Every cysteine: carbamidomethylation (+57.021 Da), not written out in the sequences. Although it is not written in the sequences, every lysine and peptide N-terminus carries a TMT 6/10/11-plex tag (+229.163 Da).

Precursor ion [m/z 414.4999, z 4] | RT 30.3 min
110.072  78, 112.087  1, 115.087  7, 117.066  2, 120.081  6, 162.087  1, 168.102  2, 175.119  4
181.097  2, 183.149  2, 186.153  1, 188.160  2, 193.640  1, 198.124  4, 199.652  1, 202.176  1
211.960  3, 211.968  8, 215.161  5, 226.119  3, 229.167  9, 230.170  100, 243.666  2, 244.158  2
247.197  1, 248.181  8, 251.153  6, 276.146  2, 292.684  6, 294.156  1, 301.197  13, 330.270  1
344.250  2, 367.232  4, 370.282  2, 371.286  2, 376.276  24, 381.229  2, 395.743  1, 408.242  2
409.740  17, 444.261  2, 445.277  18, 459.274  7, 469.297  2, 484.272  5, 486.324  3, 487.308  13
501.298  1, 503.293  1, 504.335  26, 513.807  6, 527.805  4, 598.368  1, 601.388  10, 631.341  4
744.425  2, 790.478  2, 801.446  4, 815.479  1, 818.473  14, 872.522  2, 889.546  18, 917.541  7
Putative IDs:
1. RDFLGVHPQK [0.99]
Modified residues: only the fixed ones
Theoretical neutral mass: 1653.9721 Da
Share of listed intensity explained: 77%
Order not shown by the fragments: F3-L4
Assignments:
110.072  78 (immonium H), 112.087  1 (immonium R-NH3), 115.087  7 (unknown), 117.066  2 (unknown), 120.081  6 (immonium F), 162.087  1 (unknown), 168.102  2 (unknown), 175.119  4 (unknown)
181.097  2 (unknown), 183.149  2 (unknown), 186.153  1 (unknown), 188.160  2 (unknown), 193.640  1 (b1++), 198.124  4 (int PQ-CO), 199.652  1 (unknown), 202.176  1 (unknown)
211.960  3 (unknown), 211.968  8 (unknown), 215.161  5 (unknown), 226.119  3 (int PQ), 229.167  9 (unknown), 230.170  100 (whole tag), 243.666  2 (unknown), 244.158  2 (y2-NH3++)
247.197  1 (unknown), 248.181  8 (unknown), 251.153  6 (b2++), 276.146  2 (unknown), 292.684  6 (y3-NH3++), 294.156  1 (int GVH), 301.197  13 (y3++), 330.270  1 (unknown)
344.250  2 (unknown), 367.232  4 (unknown), 370.282  2 (unknown), 371.286  2 (unknown), 376.276  24 (y1+), 381.229  2 (b4++), 395.743  1 (unknown), 408.242  2 (unknown)
409.740  17 (b5++), 444.261  2 (unknown), 445.277  18 (unknown), 459.274  7 (b6++), 469.297  2 (unknown), 484.272  5 (b2-NH3+), 486.324  3 (y2-H2O+), 487.308  13 (y2-NH3+)
501.298  1 (b2+), 503.293  1 (unknown), 504.335  26 (y2+), 513.807  6 (unknown), 527.805  4 (b7++), 598.368  1 (unknown), 601.388  10 (y3+), 631.341  4 (b3-NH3+)
744.425  2 (b4-NH3+), 790.478  2 (a5+), 801.446  4 (b5-NH3+), 815.479  1 (unknown), 818.473  14 (b5+), 872.522  2 (unknown), 889.546  18 (a6+), 917.541  7 (b6+)

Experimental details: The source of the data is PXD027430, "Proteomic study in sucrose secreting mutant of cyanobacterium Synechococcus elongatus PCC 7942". Sample from Synechococcus elongatus PCC 7942 = FACHB-805. Protein pellets digested with trypsin in ammonium bicarbonate/trifluoroethanol after TCEP/iodoacetamide; C18 StageTip cleanup; TMT labelling, pooled, SepPak cleanup; nanoLC C18 125 min gradient; Q Exactive HF-X, top-10 HCD. Sample details: strain: PCC 7942. Protein cleavage by trypsin.